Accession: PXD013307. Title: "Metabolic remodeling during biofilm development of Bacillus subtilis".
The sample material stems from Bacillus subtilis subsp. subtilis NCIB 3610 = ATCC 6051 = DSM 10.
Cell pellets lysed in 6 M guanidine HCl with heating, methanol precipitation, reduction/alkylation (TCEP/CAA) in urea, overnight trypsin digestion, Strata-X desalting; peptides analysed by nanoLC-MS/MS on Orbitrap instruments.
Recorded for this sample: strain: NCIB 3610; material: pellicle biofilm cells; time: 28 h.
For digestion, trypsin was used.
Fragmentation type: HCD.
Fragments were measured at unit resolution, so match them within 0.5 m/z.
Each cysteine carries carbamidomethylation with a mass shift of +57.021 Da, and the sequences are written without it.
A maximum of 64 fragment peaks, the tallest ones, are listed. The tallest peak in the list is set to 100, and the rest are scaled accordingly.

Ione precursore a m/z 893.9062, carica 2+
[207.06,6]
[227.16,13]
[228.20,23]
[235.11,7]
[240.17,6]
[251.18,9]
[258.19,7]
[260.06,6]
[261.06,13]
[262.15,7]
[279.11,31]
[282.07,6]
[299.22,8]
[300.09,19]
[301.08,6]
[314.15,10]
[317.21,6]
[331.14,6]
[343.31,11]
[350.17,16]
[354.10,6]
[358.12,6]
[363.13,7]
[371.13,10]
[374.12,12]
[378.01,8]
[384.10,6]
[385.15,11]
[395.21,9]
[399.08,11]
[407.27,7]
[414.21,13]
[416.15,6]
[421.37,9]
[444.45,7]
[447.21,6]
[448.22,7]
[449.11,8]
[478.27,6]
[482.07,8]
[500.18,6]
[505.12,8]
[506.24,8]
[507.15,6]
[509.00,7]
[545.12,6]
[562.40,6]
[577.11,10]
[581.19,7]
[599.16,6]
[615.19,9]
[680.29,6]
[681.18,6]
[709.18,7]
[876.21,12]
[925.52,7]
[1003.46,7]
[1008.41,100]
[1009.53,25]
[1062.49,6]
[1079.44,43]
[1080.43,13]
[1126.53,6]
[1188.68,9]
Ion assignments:
448.22,y3
562.40,y4
709.18,y5
1008.41,y8
1079.44,y9
279.11,b2
378.01,b3
506.24,b4
577.11,b5
876.21,b8
545.12,y4-NH3
1062.49,y9-NH3
261.06,b2-H2O
251.18,a2
350.17,a3
478.27,a4
680.29,a6
1009.53,y8 13C
1080.43,y9 13C
Peptide candidates:
- YDVQAMAPAMFNWSR [confident, 99%]
Mods: none | Calculated mass: 1785.7967 Da | Error: +0.6 ppm | Share of listed intensity explained: 47% | Backbone bonds with an ion: 10 of 14 | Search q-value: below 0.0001 | Protein's organism: Bacillus subtilis | Order taken from the database: Y1-D2, A9-M10, W13-R15